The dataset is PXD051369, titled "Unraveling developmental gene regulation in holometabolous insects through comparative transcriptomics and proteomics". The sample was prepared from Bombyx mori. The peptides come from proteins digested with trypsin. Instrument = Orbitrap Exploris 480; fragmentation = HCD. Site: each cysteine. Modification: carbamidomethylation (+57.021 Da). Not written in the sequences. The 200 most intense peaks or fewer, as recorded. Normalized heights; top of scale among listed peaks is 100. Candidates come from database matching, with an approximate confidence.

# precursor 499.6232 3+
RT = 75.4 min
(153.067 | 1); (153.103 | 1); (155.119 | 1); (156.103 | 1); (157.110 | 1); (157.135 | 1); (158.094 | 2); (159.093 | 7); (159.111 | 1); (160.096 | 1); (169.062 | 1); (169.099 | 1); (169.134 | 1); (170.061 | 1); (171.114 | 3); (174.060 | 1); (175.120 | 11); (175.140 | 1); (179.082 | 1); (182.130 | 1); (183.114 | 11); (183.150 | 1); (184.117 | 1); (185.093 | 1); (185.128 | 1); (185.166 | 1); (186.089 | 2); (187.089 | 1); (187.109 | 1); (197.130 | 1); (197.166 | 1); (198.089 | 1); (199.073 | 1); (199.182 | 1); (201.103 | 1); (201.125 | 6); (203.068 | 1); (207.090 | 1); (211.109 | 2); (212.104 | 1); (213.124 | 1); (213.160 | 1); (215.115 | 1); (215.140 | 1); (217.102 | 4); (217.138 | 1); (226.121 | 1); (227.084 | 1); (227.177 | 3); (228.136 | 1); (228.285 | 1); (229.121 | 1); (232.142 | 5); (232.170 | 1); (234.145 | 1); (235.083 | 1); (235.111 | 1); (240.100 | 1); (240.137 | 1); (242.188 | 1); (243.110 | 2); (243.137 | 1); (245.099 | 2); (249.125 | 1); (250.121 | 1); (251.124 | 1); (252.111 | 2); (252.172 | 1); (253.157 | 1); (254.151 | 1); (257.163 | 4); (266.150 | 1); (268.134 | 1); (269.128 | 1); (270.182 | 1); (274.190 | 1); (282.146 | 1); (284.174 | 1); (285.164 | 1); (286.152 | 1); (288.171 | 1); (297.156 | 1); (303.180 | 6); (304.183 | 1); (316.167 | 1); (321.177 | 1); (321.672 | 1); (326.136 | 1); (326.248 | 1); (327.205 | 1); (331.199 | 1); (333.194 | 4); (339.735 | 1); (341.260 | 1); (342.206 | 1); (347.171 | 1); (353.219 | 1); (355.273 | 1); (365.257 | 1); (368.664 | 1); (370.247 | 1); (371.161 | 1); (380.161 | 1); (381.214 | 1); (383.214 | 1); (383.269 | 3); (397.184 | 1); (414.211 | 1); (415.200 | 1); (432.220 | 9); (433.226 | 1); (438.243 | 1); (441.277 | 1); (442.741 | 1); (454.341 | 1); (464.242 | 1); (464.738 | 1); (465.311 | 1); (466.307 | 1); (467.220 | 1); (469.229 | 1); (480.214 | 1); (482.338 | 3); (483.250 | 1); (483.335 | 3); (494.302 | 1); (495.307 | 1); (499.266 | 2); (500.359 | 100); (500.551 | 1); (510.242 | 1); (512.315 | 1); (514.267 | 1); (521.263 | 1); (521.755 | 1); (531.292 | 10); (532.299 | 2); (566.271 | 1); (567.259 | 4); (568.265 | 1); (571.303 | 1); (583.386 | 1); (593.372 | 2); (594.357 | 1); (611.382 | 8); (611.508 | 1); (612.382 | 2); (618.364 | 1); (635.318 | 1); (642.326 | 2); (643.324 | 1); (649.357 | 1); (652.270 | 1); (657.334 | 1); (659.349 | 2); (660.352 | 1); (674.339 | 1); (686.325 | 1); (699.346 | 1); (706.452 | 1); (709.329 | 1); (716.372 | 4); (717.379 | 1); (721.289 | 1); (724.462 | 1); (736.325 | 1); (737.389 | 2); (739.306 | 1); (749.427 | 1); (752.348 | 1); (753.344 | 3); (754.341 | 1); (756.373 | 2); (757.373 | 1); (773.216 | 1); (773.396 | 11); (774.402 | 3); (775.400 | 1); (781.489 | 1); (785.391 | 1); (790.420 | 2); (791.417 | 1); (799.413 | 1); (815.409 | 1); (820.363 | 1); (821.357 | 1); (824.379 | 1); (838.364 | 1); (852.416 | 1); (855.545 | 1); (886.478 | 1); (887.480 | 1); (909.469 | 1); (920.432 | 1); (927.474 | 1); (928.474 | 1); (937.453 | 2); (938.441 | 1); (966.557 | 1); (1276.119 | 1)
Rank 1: [+42.0106]-KVIVEIGGQVEQR
Conf.: 90%
Modified residues: acetylation on the N-terminus; Molecular formula: C65H113N19O21; Mass error: +8.0 ppm; Intensity explained: 35%; Cleavages seen: 12 of 12; Observed mass: 1495.848 Da; Residues the ladder does not order: none
Fragment matches:
| m/z | ion |
|---|---|
| 157.110 | y1-H2O |
| 158.094 | y1-NH3 |
| 171.114 | b1 |
| 175.120 | y1 |
| 185.166 | int. VI-CO |
| 186.089 | int. GQ |
| 201.125 | int. VE-CO |
| 211.109 | int. VE-H2O |
| 213.160 | int. VI |
| 215.140 | int. EI-CO |
| 228.136 | int. QV |
| 229.121 | int. VE |
| 242.188 | a2 |
| 243.110 | int. GGQ |
| 243.137 | int. EI |
| 252.172 | b2-H2O |
| 253.157 | b2-NH3 |
| 266.150 | y4^2 |
| 270.182 | b2 |
| 286.152 | y2-NH3 |
| 303.180 | y2 |
| 304.183 | y2 isotope |
| 321.177 | y5-H2O^2 |
| 342.206 | int. IVE |
| 355.273 | a3 |
| 365.257 | b3-H2O |
| 383.269 | b3 |
| 414.211 | y3-H2O |
| 415.200 | y3-NH3 |
| 432.220 | y3 |
| 433.226 | y3 isotope |
| 441.277 | int. VIVE |
| 454.341 | a4 |
| 465.311 | b4-NH3 |
| 482.338 | b4 |
| 514.267 | y4-NH3 |
| 531.292 | y4 |
| 532.299 | y4 isotope |
| 583.386 | a5 |
| 593.372 | b5-H2O |
| 594.357 | b5-NH3 |
| 611.382 | b5 |
| 612.382 | b5 isotope |
| 642.326 | y5-NH3 |
| 643.324 | y5-NH3 isotope |
| 659.349 | y5 |
| 660.352 | y5 isotope |
| 699.346 | y6-NH3 |
| 706.452 | b6-H2O |
| 716.372 | y6 |
| 717.379 | y6 isotope |
| 724.462 | b6 |
| 756.373 | y7-NH3 |
| 757.373 | y7-NH3 isotope |
| 773.396 | y7 |
| 774.402 | y7 isotope |
| 775.400 | y7 2nd isotope |
| 781.489 | b7 |
| 886.478 | y8 |
| 887.480 | y8 isotope |
| 966.557 | b9 |